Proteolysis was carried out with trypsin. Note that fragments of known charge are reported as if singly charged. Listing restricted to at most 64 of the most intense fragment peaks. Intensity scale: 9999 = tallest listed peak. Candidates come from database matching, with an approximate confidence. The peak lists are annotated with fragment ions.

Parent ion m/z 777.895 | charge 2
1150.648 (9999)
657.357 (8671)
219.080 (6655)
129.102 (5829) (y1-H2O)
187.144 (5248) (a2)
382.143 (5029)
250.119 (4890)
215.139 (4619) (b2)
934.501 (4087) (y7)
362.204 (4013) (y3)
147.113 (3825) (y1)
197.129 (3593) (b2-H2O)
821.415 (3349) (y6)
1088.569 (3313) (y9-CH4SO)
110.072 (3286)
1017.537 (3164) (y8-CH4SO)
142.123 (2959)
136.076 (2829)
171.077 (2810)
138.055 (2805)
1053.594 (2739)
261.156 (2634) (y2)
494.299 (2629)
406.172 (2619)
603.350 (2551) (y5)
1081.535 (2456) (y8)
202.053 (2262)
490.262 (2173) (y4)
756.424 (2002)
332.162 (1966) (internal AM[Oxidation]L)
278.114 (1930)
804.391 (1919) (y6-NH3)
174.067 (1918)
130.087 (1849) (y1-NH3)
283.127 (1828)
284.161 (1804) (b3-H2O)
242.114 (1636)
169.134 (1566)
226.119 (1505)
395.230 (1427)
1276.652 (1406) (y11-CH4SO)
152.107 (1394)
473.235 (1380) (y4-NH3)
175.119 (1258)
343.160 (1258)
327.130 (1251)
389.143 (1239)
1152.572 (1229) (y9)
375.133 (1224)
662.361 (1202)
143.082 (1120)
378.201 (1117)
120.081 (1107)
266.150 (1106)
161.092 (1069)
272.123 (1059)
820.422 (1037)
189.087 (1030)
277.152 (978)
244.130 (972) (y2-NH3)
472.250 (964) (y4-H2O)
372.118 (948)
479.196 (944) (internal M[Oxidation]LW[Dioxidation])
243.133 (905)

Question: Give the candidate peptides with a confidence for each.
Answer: LTSTAM[Oxidation]LW[Dioxidation]LQTNK
Reliability: 0.90
Next best: none close

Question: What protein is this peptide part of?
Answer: F-actin-capping protein subunit beta (LOC118271916, A0A9R0D861, Spodoptera frugiperda), residues 169 to 181 (not unique: other genes encoding it, 2).

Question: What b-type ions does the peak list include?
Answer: b2.

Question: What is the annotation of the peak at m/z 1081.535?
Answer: The m/z 1081.535 peak is y8, meaning the last 8 residues (MLWLQTNK), charge 1+.